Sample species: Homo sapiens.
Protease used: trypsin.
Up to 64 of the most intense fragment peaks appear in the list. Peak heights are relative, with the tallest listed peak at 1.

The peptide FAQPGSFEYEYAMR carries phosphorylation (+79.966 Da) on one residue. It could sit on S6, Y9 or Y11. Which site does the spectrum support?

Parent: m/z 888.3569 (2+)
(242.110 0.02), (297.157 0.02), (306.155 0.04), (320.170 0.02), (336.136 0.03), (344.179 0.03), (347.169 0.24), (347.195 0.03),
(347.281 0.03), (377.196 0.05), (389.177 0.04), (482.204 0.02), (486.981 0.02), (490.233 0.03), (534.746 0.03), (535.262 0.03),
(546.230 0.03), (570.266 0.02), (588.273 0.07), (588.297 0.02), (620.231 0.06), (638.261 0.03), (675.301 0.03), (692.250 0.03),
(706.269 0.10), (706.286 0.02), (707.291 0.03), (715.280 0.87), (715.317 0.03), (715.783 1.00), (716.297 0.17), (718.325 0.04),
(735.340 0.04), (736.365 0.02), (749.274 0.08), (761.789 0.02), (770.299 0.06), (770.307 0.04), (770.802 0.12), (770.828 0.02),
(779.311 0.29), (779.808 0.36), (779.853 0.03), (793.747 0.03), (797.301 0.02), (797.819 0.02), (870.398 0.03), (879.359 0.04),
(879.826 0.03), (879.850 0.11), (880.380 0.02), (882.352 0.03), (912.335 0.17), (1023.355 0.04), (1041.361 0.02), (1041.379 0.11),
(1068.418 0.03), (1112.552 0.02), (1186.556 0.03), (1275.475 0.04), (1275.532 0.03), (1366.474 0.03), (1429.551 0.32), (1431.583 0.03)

A modification at Y11 accounts for y4 at 620.231 and y5 at 749.274, whereas one at Y9 does not. On the basis of y5 at 749.274, y6 at 912.335 and y7 at 1041.379, the site that fits is Y11, not S6. FAQPGSFEYEY[+79.9663]AMR, with Y11 as the site.

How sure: 0.98
Ion assignments: {"int. AQP": 297.157, "y2": 306.155, "b3": 347.169, "y3": 377.196, "b6-H2O": 570.266, "b6": 588.273, "y4": 620.231, "y11-H2O++": 706.269, "y11++": 715.280, "y11++ iso1": 715.783, "b7-NH3": 718.325, "b7": 735.340, "y5": 749.274, "y12-H2O++": 770.299, "y12-NH3++": 770.802, "y12++": 779.311, "y12++ iso1": 779.808, "parent-H2O++": 879.359, "parent-NH3++": 879.850, "y6": 912.335, "y7-H2O": 1023.355, "y7": 1041.379, "y9": 1275.475, "y11": 1429.551}